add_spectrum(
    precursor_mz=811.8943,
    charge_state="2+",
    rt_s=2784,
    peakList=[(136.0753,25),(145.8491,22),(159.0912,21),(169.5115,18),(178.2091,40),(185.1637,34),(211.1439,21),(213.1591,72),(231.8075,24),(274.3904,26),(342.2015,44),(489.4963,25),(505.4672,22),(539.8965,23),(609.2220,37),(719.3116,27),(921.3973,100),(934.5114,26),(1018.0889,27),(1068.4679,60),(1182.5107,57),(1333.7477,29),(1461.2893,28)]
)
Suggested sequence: VLEVNFGGVVNC(+57.02)C(+57.02)R (fairly high)
Modified residues: carbamidomethylation on C12 and carbamidomethylation on C13
Chemical formula: C68H111N21O21S2
Mass error: +2.2 ppm
Explained intensity: 50%
Cleavages seen: 6 of 13
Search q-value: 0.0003
Protein's organism: Mycolicibacterium smegmatis
Order not shown by the fragments: V1-L2, G7-V10, N11-R14
Fragment matches:
185.1637 → a2
213.1591 → b2
342.2015 → b3
609.2220 → y4
921.3973 → y8
1068.4679 → y9
1182.5107 → y10

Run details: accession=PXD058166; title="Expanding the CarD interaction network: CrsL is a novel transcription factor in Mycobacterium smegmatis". Sample source (organism): Mycolicibacterium smegmatis. Sample conditions: material: cells; genotype: ApeB-FLAG; treatment: anhydrotetracycline induction; dose: 10 ng/mL anhydrotetracycline; time: stationary phase (24 h); medium: Middlebrook 7H9 with 0.2% glycerol and 0.05% Tween 80; extract: anti-FLAG immunoprecipitation eluate. Cleavage enzyme: trypsin. The fragmentation method was HCD, and the measurements were made on Orbitrap Fusion Lumos.